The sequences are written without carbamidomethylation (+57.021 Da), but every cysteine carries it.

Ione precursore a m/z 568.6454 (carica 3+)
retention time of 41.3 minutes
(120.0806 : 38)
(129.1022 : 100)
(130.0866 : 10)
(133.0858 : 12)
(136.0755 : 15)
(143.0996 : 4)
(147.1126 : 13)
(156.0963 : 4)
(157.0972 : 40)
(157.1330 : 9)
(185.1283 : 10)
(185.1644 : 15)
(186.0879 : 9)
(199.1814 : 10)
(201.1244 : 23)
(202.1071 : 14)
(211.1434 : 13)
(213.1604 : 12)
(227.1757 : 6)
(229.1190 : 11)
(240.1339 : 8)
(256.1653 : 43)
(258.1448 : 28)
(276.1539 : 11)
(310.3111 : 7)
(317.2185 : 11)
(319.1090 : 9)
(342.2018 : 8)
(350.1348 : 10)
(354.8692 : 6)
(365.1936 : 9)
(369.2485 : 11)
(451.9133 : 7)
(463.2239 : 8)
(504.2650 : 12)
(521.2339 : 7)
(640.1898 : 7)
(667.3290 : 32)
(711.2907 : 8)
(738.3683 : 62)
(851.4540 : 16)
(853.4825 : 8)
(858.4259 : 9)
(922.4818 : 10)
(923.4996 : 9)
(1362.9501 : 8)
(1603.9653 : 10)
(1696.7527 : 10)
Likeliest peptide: GVVLLDGQALAYDIEK, probability 0.99
Mods: none
Chemical formula: C77H126N18O25
Theoretical neutral mass: 1702.9142 Da
Cleavages seen: 10 of 15
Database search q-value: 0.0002
Organism: Helicobacter pylori
Precursor neutral mass: 1702.914 Da
Assigned peaks: [(129.1022, "a(2)"), (130.0866, "y(1)-NH3"), (136.0755, "imm(Y)"), (147.1126, "y(1)"), (157.0972, "b(2)"), (157.1330, "int(AL-CO)"), (185.1283, "int(AL)"), (185.1644, "int(VL-CO)"), (186.0879, "int(GQ)"), (199.1814, "int(LL-CO)"), (201.1244, "int(LD-CO)"), (213.1604, "int(VL)"), (227.1757, "int(LL)"), (229.1190, "int(LD)"), (256.1653, "b(3)"), (258.1448, "y(2)-H2O"), (276.1539, "y(2)"), (342.2018, "int(LLD)"), (350.1348, "int(AYD)"), (369.2485, "b(4)"), (463.2239, "int(LAYD)"), (504.2650, "y(4)"), (667.3290, "y(5)"), (738.3683, "y(6)"), (851.4540, "y(7)"), (853.4825, "b(9)"), (922.4818, "y(8)"), (923.4996, "y(8) iso1")]

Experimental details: Conditions of this sample: organism: Helicobacter pylori. Enzyme: trypsin.